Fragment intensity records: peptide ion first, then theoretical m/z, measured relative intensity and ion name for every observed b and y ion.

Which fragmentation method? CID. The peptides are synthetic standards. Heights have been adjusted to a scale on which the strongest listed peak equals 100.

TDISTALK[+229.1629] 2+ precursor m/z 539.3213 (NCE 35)
217.082 3 b2
330.166 11 b3
331.226 3 y4++
374.742 1 y5++
376.276 79 y1
417.198 8 b4
431.284 11 y6++
488.797 8 y7++
489.360 100 y2
518.246 25 b5
560.397 32 y3
589.283 35 b6
661.445 20 y4
702.367 27 b7
748.477 23 y5
861.561 2 y6

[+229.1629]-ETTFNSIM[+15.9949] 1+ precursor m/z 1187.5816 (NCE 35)
359.213 2 b1
460.260 5 b2
561.308 8 b3
708.377 15 b4
822.419 24 b5
829.376 2 y7
909.452 41 b6
1022.536 100 b7

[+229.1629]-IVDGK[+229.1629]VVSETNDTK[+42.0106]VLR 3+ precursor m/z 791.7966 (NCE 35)
329.716 2 y5++
343.254 15 b1
387.271 3 y3
442.323 13 b2
486.318 18 b5++
535.852 21 b6++
557.350 88 b3
559.296 5 y9++
585.387 30 b7++
614.371 7 b4
628.903 12 b8++
652.346 1 y11++
658.425 63 y5
693.424 21 b9++
701.880 1 y12++
743.948 4 b10++
773.452 19 y6
800.969 3 b11++
858.483 69 b12++
880.509 2 y13++
887.495 11 y7
909.020 100 y14++
966.534 13 y15++
971.629 3 b5
988.542 17 y8
994.059 18 b14++
1016.068 25 y16++
1043.593 14 b15++
1070.697 3 b6
1100.135 24 b16++
1117.585 8 y9
1169.766 3 b7
1204.617 27 y10
1303.685 10 y11
1402.754 5 y12
1486.888 1 b10

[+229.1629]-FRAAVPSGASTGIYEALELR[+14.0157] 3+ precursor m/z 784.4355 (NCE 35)
267.173 1 b2++
302.219 21 y2
302.692 3 b3++
338.211 3 b4++
377.239 1 b1
387.745 4 b5++
431.261 6 y3
436.271 4 b6++
479.787 4 b7++
508.298 17 b8++
510.790 5 y8++
533.340 1 b2
544.345 45 y4
587.333 39 b10++
589.824 1 y10++
604.377 2 b3
615.382 40 y5
633.340 1 y11++
637.856 20 b11++
666.367 68 b12++
668.859 2 y12++
675.414 5 b4
697.370 2 y13++
722.909 52 b13++
740.886 1 y14++
744.425 36 y6
774.482 25 b5
804.441 28 b14++
868.962 49 b15++
871.535 2 b6
904.481 41 b16++
907.488 100 y7
909.983 7 y18++
958.567 4 b7
961.023 23 b17++
988.034 3 y19++
1015.589 7 b8
1020.572 19 y8
1025.544 77 b18++
1077.594 44 y9
1082.086 6 b19++
1086.626 12 b9
1173.658 7 b10
1178.642 16 y10
1265.674 12 y11
1274.705 3 b11
1331.727 10 b12
1336.711 1 y12
1393.732 2 y13
1444.811 5 b13
1480.764 2 y14
1577.817 3 y15